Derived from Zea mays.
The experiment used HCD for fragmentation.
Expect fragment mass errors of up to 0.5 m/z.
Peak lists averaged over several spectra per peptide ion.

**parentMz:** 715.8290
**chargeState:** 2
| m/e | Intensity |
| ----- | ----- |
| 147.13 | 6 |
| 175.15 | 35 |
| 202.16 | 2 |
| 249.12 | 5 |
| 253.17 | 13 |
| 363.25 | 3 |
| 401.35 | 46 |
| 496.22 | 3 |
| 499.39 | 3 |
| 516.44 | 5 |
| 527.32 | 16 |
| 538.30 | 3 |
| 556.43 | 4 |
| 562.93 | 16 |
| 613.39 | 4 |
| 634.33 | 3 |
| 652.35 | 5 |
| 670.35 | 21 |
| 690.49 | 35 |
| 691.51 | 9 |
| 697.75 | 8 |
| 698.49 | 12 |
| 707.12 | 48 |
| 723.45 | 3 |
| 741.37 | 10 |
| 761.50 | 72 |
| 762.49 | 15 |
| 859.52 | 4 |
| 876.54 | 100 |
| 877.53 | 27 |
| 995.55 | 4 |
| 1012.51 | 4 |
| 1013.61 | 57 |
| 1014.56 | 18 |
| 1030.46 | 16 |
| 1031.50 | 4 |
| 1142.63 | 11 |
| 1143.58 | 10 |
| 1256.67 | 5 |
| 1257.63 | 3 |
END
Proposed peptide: SSNEHDASSDLLR
Confidence: 99%
Monoisotopic mass: 1429.6433 Da | Intensity explained: 90% | Bonds covered: 8 of 12 | Stretches of unproven order: S1-N3, L12-R13
Ion assignments: a2 at 147.13 | b2 or y1 at 175.15 | y3 at 401.35 | y4-NH3 at 499.39 | y4 at 516.44 | a5 at 527.32 | b5-NH3 at 538.30 | y10-H2O^2+ at 562.93 | b6-H2O at 652.35 | b6 at 670.35 | y6 at 690.49 | y6 13C at 691.51 | prec-H2O^2+ at 707.12 | b7-H2O at 723.45 | b7 at 741.37 | y7 at 761.50 | y7 13C at 762.49 | y8-NH3 at 859.52 | y8 at 876.54 | y8 13C at 877.53 | y9-H2O at 995.55 | b10-H2O at 1012.51 | y9 at 1013.61 | y9 13C at 1014.56 | b10 at 1030.46 | b10 13C at 1031.50 | y10 at 1142.63 | b11 at 1143.58